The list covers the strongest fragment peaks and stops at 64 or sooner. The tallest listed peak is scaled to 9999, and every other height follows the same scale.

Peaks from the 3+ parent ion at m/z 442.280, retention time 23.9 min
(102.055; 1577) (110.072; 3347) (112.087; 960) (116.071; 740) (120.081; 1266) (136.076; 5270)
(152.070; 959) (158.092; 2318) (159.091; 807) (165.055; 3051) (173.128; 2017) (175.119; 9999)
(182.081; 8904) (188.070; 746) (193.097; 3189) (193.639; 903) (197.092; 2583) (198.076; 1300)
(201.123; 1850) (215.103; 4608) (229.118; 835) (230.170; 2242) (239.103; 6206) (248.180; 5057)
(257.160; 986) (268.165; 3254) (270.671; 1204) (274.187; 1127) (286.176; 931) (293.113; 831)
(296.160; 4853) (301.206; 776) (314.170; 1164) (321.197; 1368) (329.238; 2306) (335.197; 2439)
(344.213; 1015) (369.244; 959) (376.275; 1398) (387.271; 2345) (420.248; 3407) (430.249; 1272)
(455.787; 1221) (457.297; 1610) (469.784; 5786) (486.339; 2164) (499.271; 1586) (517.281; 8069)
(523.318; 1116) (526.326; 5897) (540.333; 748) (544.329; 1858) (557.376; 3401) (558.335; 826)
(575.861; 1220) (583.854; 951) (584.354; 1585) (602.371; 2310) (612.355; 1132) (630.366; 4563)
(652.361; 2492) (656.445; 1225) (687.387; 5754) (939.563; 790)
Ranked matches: {"(tmt)-RPGEVAVLVR": "99%"}
Modifications: a TMT 6/10/11-plex tag on the N-terminus; Bond coverage: 7 of 9; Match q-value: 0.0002; Precursor neutral mass: 1323.818 Da; Order taken from the database: P2-E4
Explained peaks: Imm-E = 102.055 | Imm-R-NH3 = 112.087 | y1-NH3+ = 158.092 | y1+ = 175.119 | b1++ = 193.639 | tag ion = 230.170 | y2-NH3+ = 257.160 | y2+ = 274.187 | b4++ = 335.197 | y3+ = 387.271 | b6++ = 420.248 | b7++ = 469.784 | y4+ = 486.339 | b3-NH3+ = 523.318 | b8++ = 526.326 | y5+ = 557.376 | b9++ = 575.861 | b4-NH3+ = 652.361 | y6+ = 656.445 | y9+ = 939.563

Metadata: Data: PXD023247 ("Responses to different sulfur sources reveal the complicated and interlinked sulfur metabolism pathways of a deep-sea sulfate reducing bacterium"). Source organism: Oceanidesulfovibrio marinus. The sample: run type: fraction series; strain: CS1; material: cells. Cleaved with trypsin. Fragmentation by HCD; spectra measured on Q Exactive Plus.